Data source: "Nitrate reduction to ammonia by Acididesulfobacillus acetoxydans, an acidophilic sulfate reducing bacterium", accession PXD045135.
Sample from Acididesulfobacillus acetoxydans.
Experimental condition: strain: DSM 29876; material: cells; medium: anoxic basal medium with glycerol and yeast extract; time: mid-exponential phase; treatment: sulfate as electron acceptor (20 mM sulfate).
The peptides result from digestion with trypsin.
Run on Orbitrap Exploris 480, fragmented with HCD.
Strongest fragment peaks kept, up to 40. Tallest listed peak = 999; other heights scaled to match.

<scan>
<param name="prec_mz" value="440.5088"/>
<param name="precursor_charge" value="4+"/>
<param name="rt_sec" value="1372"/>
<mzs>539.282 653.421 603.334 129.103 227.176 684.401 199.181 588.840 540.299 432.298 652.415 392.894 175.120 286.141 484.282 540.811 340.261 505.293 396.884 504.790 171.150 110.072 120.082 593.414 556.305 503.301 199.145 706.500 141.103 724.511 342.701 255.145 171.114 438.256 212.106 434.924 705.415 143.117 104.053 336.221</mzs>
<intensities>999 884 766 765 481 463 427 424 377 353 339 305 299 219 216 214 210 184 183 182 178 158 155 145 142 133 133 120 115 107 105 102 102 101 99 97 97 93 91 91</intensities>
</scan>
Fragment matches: 684.401 = y5; 342.701 = y5++; 504.790 = y9++; 540.299 = y10++; 588.840 = y11++; 392.894 = y11+++; 199.145 = b2; 484.282 = b5; 129.103 = y1-H2O; 171.150 = a2; 212.106 = int GGP; 286.141 = int AVD; 110.072 = immonium H; 120.082 = immonium F; 505.293 = y9++ 13C
Peptide call: VVAVDVPAGGPLPHFRK, 90%
Calculated monoisotopic mass: 1757.9941 Da
Matched intensity: 37%
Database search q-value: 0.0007
Observed mass: 1758.006 Da
Order taken from the database: A3-D5, G9-L12, P13-K17